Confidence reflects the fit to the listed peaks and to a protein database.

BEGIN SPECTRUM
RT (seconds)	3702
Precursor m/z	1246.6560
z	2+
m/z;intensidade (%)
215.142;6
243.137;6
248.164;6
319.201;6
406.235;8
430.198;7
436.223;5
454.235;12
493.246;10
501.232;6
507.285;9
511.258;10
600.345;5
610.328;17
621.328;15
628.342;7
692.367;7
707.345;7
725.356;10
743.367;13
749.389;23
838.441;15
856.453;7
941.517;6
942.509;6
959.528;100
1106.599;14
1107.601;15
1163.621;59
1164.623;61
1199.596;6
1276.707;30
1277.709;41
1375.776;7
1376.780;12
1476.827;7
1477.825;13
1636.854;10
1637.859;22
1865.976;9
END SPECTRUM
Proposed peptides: {"ELAGTGVDIC[Carbamidomethyl]TVIGFPLGANTSATK": "very high"}
Precursor mass error: +13.9 ppm
Intensity explained: 85%
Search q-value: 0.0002
Protein match: Deoxyribose-phosphate aldolase (deoC, A0AAW8RDN6)
Protein's organism: Carnobacterium divergens
Order not shown by the fragments: E1-L2, A3-V7, P16-L17, T24-K25
Ion assignments:
248.164 → y2
319.201 → y3
406.235 → y4
507.285 → y5
621.328 → y6
692.367 → y7
749.389 → y8
959.528 → y10
1106.599 → y11
1163.621 → y12
1276.707 → y13
1375.776 → y14
1476.827 → y15
1636.854 → y16
243.137 → b2
628.342 → b7
743.367 → b8
856.453 → b9
941.517 → y10-H2O
942.509 → y10-NH3
454.235 → b5-H2O
511.258 → b6-H2O
610.328 → b7-H2O
725.356 → b8-H2O
838.441 → b9-H2O
215.142 → a2
600.345 → a7
1107.601 → y11 iso1
1164.623 → y12 iso1
1277.709 → y13 iso1

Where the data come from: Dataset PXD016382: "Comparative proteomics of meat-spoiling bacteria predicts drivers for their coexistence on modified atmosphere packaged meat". The sample: material: bacterial cells; medium: meat simulation medium; time: exponential growth phase. Digest: trypsin. The instrument in this experiment was Q Exactive HF-X; ions were fragmented by HCD.